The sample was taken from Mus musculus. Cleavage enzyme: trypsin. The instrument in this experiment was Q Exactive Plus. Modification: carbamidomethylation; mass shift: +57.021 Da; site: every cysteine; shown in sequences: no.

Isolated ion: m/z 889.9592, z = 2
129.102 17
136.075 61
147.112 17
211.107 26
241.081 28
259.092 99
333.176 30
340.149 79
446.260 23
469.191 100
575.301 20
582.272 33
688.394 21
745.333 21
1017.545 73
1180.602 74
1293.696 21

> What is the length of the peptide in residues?
Residue count: 15.

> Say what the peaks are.
| m/z | ion |
|---|---|
| 147.112 | y1 |
| 333.176 | y3 |
| 446.260 | y4 |
| 575.301 | y5 |
| 688.394 | y6 |
| 1017.545 | y9 |
| 1180.602 | y10 |
| 1293.696 | y11 |
| 129.102 | y1-H2O |
| 211.107 | b2-NH3 |
| 340.149 | b3-NH3 |
| 469.191 | b4-NH3 |
| 582.272 | b5-NH3 |
| 745.333 | b6-NH3 |
| 241.081 | internal EE-H2O |
| 259.092 | internal EE |
| 136.075 | Imm-Y |

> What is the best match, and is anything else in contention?
QVEELYQ[+0.9840]SLLELGEK
Estimated confidence: 95%

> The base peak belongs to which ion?
m/z 469.191 = b4-NH3; the first 4 residues (QVEE), charge 1+ after loss of ammonia.

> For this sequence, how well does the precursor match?
Since the calculated m/z is 889.9566, the error works out to +3.0 ppm.

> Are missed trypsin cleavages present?
No, none.